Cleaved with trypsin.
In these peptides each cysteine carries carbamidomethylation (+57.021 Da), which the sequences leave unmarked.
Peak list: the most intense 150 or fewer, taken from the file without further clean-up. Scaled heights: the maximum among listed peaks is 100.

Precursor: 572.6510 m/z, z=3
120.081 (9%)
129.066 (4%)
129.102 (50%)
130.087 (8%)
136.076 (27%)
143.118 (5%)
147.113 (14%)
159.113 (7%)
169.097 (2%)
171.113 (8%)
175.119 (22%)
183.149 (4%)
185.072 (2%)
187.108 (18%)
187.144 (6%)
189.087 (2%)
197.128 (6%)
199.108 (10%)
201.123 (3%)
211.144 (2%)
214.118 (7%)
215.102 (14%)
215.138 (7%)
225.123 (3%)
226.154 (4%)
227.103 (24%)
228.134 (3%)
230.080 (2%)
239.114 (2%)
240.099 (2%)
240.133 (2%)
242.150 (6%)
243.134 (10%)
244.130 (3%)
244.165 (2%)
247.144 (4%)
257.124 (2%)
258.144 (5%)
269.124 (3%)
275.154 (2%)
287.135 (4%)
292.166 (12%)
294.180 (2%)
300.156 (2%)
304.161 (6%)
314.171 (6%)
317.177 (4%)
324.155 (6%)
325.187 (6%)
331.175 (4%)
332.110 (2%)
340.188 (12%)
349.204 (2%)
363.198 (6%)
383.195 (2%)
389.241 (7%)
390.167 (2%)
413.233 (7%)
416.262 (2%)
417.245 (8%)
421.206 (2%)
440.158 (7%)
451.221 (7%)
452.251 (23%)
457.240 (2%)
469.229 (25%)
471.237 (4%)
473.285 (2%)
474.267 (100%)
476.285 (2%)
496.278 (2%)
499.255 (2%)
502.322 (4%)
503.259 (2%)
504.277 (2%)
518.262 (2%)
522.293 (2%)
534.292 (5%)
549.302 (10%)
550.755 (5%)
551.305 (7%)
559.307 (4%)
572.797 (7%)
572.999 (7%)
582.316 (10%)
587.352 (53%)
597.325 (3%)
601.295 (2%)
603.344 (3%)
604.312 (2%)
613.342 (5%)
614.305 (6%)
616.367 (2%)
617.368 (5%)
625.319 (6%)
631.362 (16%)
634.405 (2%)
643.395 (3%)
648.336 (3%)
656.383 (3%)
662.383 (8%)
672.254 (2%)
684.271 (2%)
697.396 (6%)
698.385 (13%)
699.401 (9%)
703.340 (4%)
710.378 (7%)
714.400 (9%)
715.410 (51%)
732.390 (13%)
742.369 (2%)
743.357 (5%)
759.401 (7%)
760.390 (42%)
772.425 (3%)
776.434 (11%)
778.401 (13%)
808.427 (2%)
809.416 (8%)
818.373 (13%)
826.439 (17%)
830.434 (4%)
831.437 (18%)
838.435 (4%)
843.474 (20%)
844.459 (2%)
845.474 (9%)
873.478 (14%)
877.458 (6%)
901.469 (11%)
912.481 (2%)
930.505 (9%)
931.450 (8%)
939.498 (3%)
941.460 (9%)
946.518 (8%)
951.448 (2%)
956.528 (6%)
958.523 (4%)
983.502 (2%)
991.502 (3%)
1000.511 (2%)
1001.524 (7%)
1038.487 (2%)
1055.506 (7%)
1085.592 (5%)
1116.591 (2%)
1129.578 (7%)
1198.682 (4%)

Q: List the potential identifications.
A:
  YKPEIEIQQIGLER 98%

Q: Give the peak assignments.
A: 175.119 y1; 304.161 y2; 417.245 y3; 474.267 y4; 587.352 y5; 294.180 y5^2; 715.410 y6; 843.474 y7; 1085.592 y9; 1198.682 y10; 292.166 b2; 518.262 b4; 760.390 b6; 873.478 b7; 1001.524 b8; 1129.578 b9; 287.135 y2-NH3; 457.240 y4-NH3; 697.396 y6-H2O; 698.385 y6-NH3; 349.204 y6-H2O^2; 826.439 y7-NH3; 413.233 y7-H2O^2; 534.292 y9-H2O^2; 613.342 b5-H2O; 742.369 b6-H2O; 743.357 b6-NH3; 143.118 IG-CO internal; 171.113 IG internal; 215.138 EI-CO internal; 225.123 EI-H2O internal; 226.154 KP internal; 227.103 PE internal; 242.150 IQ internal; 243.134 EI internal; 257.124 QQ internal; 340.188 PEI internal; 469.229 PEIE internal; 582.316 PEIEI internal; 136.076 Y immonium
Likely interfering peptide: TPTIEELVSR/2 at m/z 572.81, with 199.108 b2; 300.156 b3; 603.344 y5; 732.390 y6; 845.474 y7; 946.518 y8